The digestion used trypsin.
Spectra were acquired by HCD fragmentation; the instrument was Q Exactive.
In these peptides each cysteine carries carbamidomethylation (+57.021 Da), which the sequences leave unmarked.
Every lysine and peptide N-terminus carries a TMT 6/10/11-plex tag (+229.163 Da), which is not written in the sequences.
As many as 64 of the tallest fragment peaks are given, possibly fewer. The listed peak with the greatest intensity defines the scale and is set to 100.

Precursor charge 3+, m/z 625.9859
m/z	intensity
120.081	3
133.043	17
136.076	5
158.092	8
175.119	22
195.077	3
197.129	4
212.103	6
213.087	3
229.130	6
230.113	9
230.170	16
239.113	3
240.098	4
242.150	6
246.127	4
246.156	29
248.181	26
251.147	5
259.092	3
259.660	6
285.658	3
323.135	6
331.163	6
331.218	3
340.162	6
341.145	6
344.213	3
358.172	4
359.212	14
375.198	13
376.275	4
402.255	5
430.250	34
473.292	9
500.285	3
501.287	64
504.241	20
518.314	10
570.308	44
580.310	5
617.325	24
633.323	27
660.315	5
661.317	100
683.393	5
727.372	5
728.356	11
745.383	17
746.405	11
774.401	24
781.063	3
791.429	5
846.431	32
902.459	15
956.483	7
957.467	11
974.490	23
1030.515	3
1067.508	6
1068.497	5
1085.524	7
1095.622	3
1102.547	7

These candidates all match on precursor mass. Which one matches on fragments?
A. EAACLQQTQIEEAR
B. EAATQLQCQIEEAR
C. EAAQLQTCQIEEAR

EAACLQQTQIEEAR, option A. Counting the matched b and y ions gives 16 for A, 9 for B and 9 for C.

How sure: 99%
Ions assigned:
| m/z | ion |
|---|---|
| 133.043 | immonium C(cam) |
| 158.092 | y1-NH3 |
| 175.119 | y1 |
| 212.103 | internal-QT-H2O |
| 229.130 | y2-NH3 |
| 230.113 | internal-QT |
| 230.170 | intact tag |
| 242.150 | internal-LQ |
| 246.156 | y2 |
| 259.092 | internal-EE |
| 331.218 | a1 |
| 358.172 | y3-NH3 |
| 359.212 | b1 |
| 375.198 | y3 |
| 402.255 | a2 |
| 430.250 | b2 |
| 473.292 | a3 |
| 501.287 | b3 |
| 504.241 | y4 |
| 617.325 | y5 |
| 633.323 | a4 |
| 661.317 | b4 |
| 727.372 | y6-H2O |
| 728.356 | y6-NH3 |
| 745.383 | y6 |
| 746.405 | a5 |
| 774.401 | b5 |
| 846.431 | y7 |
| 902.459 | b6 |
| 956.483 | y8-H2O |
| 957.467 | y8-NH3 |
| 974.490 | y8 |
| 1030.515 | b7 |
| 1085.524 | y9-NH3 |
| 1102.547 | y9 |